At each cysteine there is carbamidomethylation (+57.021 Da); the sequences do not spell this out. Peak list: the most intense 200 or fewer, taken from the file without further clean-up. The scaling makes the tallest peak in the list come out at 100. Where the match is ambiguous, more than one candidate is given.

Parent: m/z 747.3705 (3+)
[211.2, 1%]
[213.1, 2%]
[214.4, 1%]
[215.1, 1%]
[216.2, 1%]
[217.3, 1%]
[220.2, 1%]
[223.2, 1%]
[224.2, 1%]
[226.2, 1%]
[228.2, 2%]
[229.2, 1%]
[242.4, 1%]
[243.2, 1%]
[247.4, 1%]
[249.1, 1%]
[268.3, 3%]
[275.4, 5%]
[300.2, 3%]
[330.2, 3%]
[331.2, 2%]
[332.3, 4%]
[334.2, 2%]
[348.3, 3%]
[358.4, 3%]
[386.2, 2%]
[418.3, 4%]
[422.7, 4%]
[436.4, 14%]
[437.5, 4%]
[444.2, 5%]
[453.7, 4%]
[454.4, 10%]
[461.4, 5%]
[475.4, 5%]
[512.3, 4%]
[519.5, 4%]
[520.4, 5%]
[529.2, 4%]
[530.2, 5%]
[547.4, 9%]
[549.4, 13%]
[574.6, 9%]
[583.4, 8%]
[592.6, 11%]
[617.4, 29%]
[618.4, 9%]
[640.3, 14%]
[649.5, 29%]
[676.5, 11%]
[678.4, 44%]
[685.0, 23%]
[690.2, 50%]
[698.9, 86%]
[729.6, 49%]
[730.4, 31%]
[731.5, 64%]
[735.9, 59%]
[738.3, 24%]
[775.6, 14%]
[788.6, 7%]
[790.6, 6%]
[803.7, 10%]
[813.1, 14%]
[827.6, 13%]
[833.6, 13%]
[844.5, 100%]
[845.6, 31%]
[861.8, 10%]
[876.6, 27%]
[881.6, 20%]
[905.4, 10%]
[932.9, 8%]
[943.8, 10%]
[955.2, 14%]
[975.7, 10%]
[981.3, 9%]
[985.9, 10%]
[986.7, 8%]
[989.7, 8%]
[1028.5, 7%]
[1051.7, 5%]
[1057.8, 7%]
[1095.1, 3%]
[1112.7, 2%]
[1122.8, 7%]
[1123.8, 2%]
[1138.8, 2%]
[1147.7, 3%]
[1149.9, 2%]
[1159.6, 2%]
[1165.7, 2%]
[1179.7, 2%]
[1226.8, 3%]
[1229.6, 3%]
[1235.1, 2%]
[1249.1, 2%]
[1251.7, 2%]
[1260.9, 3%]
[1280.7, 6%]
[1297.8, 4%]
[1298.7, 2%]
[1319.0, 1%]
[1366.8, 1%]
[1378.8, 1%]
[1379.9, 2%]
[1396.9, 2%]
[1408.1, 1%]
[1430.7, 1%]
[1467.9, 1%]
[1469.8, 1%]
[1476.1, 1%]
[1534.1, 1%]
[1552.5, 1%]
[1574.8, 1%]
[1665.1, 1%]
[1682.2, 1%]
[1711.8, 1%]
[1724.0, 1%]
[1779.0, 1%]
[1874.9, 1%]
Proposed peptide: QVEK(+8.01)DLEMSDNVLNGDLFR(+10.01)
Confidence in the match: 0.99
Could also be: none found
Chemical formula: C82[13C]12H152N20[15N]6O34S; Calculated monoisotopic mass: 2239.0910 Da; Mass error: -0.6 ppm; Matched intensity: 48%; Backbone bonds with an ion: 9 of 18; Protein: Lipoteichoic acid synthase (ltaS, Q99VQ4); Measured neutral mass: 2239.090 Da; Stretches of unproven order: Q1-V2, E3-M8, S9-D10, G15-L17
Peak labels: 332.3 (y2), 617.4 (y5), 731.5 (y6), 844.5 (y7), 943.8 (y8), 1057.8 (y9), 529.2 (y9(2+)), 228.2 (b2), 981.3 (b8), 592.6 (b10(2+)), 1297.8 (b11), 649.5 (b11(2+)), 698.9 (b12(2+)), 955.2 (b17(2+)), 1028.5 (b18(2+)), 827.6 (y7-NH3), 520.4 (y9-H2O(2+)), 475.4 (b4-H2O), 833.6 (b7-NH3), 1165.7 (b10-H2O), 583.4 (b10-H2O(2+)), 640.3 (b11-H2O(2+)), 690.2 (b12-H2O(2+)), 803.7 (b14-H2O(2+)), 618.4 (y5 13C), 845.6 (y7 13C), 1298.7 (b11 13C)

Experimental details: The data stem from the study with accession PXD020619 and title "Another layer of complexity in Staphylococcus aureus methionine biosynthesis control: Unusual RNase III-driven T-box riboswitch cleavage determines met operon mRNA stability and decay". Biological source: Staphylococcus aureus subsp. aureus str. Newman. Recorded for this sample: strain: Newman; material: cells; medium: chemically defined medium without methionine; treatment: methionine addition after methionine deprivation; dose: 10 mM methionine. The peptides come from proteins digested with trypsin. Expect fragment mass errors of up to 0.5 m/z.